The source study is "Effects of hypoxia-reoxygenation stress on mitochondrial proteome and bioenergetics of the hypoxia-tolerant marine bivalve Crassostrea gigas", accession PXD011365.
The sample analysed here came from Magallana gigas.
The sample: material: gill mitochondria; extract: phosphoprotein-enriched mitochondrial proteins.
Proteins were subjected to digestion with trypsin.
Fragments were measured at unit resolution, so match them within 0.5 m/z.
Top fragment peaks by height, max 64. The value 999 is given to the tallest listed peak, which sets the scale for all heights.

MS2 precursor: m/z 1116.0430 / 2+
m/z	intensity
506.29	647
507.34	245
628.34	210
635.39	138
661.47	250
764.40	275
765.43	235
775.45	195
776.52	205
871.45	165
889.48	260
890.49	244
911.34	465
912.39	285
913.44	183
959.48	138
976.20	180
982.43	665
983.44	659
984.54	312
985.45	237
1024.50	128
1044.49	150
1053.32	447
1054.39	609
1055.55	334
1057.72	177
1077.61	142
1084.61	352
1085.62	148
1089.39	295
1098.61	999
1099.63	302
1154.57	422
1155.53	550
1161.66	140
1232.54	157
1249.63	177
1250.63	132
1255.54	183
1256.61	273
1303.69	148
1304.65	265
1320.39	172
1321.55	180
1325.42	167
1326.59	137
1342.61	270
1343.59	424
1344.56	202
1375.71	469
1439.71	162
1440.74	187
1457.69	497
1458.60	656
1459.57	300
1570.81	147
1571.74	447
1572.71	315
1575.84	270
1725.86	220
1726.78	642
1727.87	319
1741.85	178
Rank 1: VYIDGLLDSTTAAM(+15.99)EEPYVK
Est. probability: 99%
Other possibilities: -
Elemental formula: C99H155N21O35S
Explained intensity: 34%
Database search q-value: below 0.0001
Precursor neutral mass: 2230.071 Da
Order not fixed by the main ion series: V1-L6, P17-K20
Explained peaks:
506.29	647	y4
507.34	245	y4 13C
628.34	210	y11 2+
635.39	138	y5
661.47	250	b6
764.40	275	y6
765.43	235	none
775.45	195	none
776.52	205	none
871.45	165	b8-H2O
889.48	260	b8
890.49	244	none
911.34	465	y7
912.39	285	y7 13C
913.44	183	none
959.48	138	b9-NH3
976.20	180	none
982.43	665	y8
983.44	659	none
984.54	312	none
985.45	237	none
1024.50	128	none
1044.49	150	none
1053.32	447	y9
1054.39	609	none
1055.55	334	none
1057.72	177	none
1077.61	142	b10
1084.61	352	none
1085.62	148	none
1089.39	295	none
1098.61	999	none
1099.63	302	none
1154.57	422	y10
1155.53	550	none
1161.66	140	none
1232.54	157	none
1249.63	177	b12
1250.63	132	b12 13C
1255.54	183	y11
1256.61	273	none
1303.69	148	none
1304.65	265	none
1320.39	172	none
1321.55	180	none
1325.42	167	none
1326.59	137	none
1342.61	270	y12
1343.59	424	none
1344.56	202	none
1375.71	469	none
1439.71	162	a14 or y13-H2O
1440.74	187	none
1457.69	497	y13
1458.60	656	none
1459.57	300	none
1570.81	147	y14
1571.74	447	none
1572.71	315	none
1575.84	270	none
1725.86	220	b16
1726.78	642	none
1727.87	319	none
1741.85	178	none